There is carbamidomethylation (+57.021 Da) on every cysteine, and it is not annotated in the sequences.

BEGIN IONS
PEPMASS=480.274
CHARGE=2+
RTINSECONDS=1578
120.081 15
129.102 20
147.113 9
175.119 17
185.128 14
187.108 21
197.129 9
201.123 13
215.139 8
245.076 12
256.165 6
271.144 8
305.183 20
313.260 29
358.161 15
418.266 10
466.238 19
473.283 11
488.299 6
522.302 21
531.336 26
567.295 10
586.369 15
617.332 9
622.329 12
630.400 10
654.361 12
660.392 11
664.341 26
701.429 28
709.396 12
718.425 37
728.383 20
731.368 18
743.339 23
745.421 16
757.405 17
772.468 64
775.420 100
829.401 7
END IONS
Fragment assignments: 147.113 y1 +K | 305.183 y3 +GT | 418.266 y4 +I | 660.392 y6 +EL | 775.420 y7 +D | 185.128 b2 +AL | 129.102 y1-H2O | 201.123 y4-NH3(2+) | 757.405 y7-H2O | 358.161 int LDE
Peptide candidates:
1) ALDELIGTK (confidence 99%)
Modifications: none; Chemical formula: C42H74N10O15; Matched intensity: 30%; Bond coverage: 5 of 8; Measured neutral mass: 958.533 Da

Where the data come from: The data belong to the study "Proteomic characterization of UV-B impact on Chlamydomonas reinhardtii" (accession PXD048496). The biological material was derived from Chlamydomonas reinhardtii. Sample details: material: cells, membrane-enriched pellet; treatment: control (UV-B blocked); time: 16 h; medium: High Salt Medium. enzyme=trypsin. Acquired on Q Exactive HF.